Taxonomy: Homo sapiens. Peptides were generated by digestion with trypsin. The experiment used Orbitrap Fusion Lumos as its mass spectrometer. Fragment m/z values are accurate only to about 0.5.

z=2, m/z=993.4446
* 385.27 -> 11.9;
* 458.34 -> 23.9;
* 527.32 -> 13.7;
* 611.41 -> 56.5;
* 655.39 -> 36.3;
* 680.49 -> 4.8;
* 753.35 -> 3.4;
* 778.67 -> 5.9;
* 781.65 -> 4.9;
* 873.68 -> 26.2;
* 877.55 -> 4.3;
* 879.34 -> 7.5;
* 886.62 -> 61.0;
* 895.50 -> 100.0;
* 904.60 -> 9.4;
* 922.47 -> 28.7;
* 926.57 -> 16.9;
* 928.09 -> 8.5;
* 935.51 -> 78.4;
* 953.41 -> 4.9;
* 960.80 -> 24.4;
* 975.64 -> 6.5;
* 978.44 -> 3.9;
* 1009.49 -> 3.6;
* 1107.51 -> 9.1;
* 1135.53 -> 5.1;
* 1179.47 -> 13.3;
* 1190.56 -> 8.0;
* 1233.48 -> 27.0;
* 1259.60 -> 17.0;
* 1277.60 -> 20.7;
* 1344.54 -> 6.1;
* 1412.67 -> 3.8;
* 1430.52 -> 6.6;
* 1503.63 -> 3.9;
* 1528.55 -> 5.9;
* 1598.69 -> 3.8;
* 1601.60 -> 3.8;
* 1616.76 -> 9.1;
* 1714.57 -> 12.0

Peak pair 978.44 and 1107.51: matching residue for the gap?
Gap 129.07: glutamate (E), residue mass 129.04.

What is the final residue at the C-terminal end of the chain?
Arginine, R.

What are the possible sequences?
[+229.1629]-LDS[+79.9663]QPQETS[+79.9663]PELPR
Confidence: strong, 95%

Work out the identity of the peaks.
y5 611.41 | b4-H3PO4 655.39 | y10 1233.48 | b2 458.34 | b9-H3PO4 1277.60 | b3-H3PO4 527.32 | b12 1714.57 | y3 385.27 | b12-H3PO4 1616.76 | b7 1107.51 | b8-H2O 1190.56 | y7 879.34 | y12-H3PO4 1430.52 | y11-NH3 1344.54 | y12 1528.55 | y10-H3PO4 1135.53 | y7-H3PO4 781.65 | y6-H3PO4 680.49 | b6 978.44 | b11-H3PO4 1503.63 | b11 1601.60 | b7-H3PO4 1009.49 | b4 753.35

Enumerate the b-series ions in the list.
b2, b4, b6, b7, b11 and b12.

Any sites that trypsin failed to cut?
None were missed.